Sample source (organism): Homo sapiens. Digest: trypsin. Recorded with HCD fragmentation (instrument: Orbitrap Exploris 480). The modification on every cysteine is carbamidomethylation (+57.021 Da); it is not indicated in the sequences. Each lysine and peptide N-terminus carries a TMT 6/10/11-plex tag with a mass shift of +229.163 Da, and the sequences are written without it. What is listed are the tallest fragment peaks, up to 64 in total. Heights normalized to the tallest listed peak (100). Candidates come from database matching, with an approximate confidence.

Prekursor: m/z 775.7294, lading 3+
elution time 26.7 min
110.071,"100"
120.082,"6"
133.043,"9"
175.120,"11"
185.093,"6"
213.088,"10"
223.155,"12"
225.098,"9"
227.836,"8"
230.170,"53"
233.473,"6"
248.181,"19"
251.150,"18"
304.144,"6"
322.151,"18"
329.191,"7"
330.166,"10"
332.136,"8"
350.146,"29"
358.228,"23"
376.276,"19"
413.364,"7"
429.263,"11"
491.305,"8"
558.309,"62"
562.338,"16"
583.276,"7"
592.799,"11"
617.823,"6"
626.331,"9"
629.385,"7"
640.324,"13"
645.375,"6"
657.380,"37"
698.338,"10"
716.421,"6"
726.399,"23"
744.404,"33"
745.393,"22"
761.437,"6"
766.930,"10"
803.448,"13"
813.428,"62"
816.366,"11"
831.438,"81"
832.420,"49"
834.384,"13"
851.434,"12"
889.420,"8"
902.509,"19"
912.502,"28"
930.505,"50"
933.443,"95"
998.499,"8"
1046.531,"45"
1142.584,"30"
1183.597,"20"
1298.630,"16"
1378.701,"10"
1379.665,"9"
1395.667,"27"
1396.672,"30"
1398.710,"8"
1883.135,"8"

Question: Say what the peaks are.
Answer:
| m/z | ion |
|---|---|
| 330.166 | y3 |
| 933.443 | y8 |
| 1046.531 | y9 |
| 1183.597 | y10 |
| 1298.630 | y11 |
| 1395.667 | y12 |
| 698.338 | y12^2 |
| 358.228 | b1 |
| 429.263 | b2 |
| 558.309 | b3 |
| 657.380 | b4 |
| 744.404 | b5 |
| 831.438 | b6 |
| 930.505 | b7 |
| 1142.584 | b9 |
| 640.324 | b10^2 |
| 998.499 | b16^2 |
| 726.399 | b5-H2O |
| 813.428 | b6-H2O |
| 912.502 | b7-H2O |
| 803.448 | a6 |
| 902.509 | a7 |
| 185.093 | int PD-CO |
| 213.088 | int PD |
| 223.155 | int HL-CO |
| 251.150 | int HL |
| 350.146 | int PDH |
| 110.071 | imm(H) |
| 133.043 | imm(C(cam)) |
| 230.170 | tag ion |
| 1396.672 | y12 M+1 |

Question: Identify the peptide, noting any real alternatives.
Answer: QAEVSSVPDHLTSCVRPDV [0.99]

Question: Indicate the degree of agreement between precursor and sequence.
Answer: We calculate m/z 775.7284, so the error is +1.3 ppm.

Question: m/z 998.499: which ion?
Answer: The peak at m/z 998.499 belongs to b16^2, i.e. the first 16 residues (QAEVSSVPDHLTSCVR), charge 2+.

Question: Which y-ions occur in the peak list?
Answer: y3, y8, y9, y10, y11 and y12.

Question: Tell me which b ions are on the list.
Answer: b1, b2, b3, b4, b5, b6, b7, b9, b10 and b16.